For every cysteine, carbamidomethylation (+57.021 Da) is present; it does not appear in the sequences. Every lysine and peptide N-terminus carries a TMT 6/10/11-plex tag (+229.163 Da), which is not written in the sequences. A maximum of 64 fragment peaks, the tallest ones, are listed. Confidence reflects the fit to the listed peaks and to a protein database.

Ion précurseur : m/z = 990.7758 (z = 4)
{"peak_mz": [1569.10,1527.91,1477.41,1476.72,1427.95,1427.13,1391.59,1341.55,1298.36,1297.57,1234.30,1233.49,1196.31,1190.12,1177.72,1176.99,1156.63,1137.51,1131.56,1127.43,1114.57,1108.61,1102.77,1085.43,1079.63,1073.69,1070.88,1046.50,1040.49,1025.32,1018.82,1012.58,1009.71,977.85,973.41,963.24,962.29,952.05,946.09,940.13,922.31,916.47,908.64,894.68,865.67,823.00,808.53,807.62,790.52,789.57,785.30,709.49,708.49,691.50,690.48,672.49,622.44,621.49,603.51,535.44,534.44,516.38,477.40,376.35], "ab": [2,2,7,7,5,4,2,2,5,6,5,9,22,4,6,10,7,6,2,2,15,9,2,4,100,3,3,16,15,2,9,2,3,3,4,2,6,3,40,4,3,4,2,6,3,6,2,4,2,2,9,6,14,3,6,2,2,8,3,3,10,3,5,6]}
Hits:
  QIPFPSGTPLHANSM(ox)VSENVIQSTAVTTVSSGTK, 0.90
PTMs: oxidation on M15; Formula: C166[13C]8H285N43[15N]2O57S; Explained intensity: 26%; Organism: Homo sapiens
Annotation: 376.35 (y1), 477.40 (y2), 534.44 (y3), 621.49 (y4), 708.49 (y5), 807.62 (y6), 908.64 (y7), 1009.71 (y8), 1108.61 (y9), 1176.99 (b20 2+), 1233.49 (b21 2+), 516.38 (y3-H2O), 603.51 (y4-H2O), 690.48 (y5-H2O), 789.57 (y6-H2O), 1040.49 (b8-NH3), 535.44 (y3 M+1), 622.44 (y4 M+1), 709.49 (y5 M+1), 808.53 (y6 M+1)

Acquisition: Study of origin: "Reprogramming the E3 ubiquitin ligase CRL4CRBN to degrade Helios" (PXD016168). The sample was sourced from Homo sapiens. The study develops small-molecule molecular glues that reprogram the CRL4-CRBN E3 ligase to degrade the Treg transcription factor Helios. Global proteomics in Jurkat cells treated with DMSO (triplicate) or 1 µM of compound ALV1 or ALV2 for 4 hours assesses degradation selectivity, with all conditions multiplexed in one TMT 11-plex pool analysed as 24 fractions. Sample conditions: run type: fraction series; strain: Jurkat; material: cells; health: T-cell acute lymphoblastic leukemia cell line; time: 4 hours; tmt channels: vehicle (DMSO) x3, ALV1 1 µM, ALV2 1 µM; fraction: 22. The enzyme used for digestion was trypsin. Precursors were fragmented using CID; instrument: Orbitrap Fusion Lumos. The fragment scans are low resolution (about ±0.5 m/z).